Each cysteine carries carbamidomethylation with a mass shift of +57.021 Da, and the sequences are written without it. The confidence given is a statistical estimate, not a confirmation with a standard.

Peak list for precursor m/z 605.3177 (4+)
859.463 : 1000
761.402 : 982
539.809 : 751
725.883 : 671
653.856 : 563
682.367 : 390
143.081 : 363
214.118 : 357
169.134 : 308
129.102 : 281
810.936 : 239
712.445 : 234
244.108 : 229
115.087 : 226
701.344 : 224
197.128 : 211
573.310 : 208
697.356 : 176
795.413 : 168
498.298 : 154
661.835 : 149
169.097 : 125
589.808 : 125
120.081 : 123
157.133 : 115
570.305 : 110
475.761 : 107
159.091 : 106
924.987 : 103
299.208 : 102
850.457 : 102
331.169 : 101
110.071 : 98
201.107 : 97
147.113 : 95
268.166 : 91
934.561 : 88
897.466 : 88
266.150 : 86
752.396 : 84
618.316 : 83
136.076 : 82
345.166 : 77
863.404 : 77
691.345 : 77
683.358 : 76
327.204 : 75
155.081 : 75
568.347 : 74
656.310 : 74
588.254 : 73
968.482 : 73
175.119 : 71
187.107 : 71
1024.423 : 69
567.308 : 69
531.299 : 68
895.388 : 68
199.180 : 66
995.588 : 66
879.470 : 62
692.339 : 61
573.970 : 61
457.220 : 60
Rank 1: AAAIGWMPVASGPMPAPPRQERK [very strong, 99%]
PTMs: none
Error: -1.8 ppm
Backbone bonds with an ion: 12 of 22
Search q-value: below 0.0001
Residues whose order the peaks leave open: G5-W6, P13-M14, P15-R22
Fragment ions:
m/z 859.463: y16^2+
m/z 761.402: y14^2+
m/z 539.809: y9^2+
m/z 725.883: y13^2+
m/z 653.856: y11^2+
m/z 682.367: y12^2+
m/z 143.081: b2
m/z 214.118: b3
m/z 169.134: int PV-CO
m/z 129.102: y1-H2O
m/z 810.936: y15^2+
m/z 244.108: int GW
m/z 115.087: a2
m/z 701.344: b7
m/z 197.128: int PV
m/z 573.310: y16^3+
m/z 169.097: int PA
m/z 570.305: b6
m/z 159.091: Imm-W
m/z 924.987: y17^2+
m/z 299.208: a4
m/z 850.457: y16-H2O^2+
m/z 147.113: y1
m/z 268.166: int PVA
m/z 897.466: b9
m/z 266.150: int PAP
m/z 752.396: y14-H2O^2+
m/z 327.204: b4
m/z 155.081: int GP
m/z 531.299: y9-NH3^2+

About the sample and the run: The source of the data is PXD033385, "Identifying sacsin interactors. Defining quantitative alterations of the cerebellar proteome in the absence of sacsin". The study covers Homo sapiens and Mus musculus. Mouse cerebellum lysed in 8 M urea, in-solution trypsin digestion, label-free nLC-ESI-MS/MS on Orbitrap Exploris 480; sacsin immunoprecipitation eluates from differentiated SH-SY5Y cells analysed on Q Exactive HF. The sample: strain: C57BL/6; material: cerebellum; genotype: Sacs knockout; extract: whole tissue lysate (8 M urea); method: Orbitrap Exploris 480. Protease used: trypsin. Fragmentation by HCD.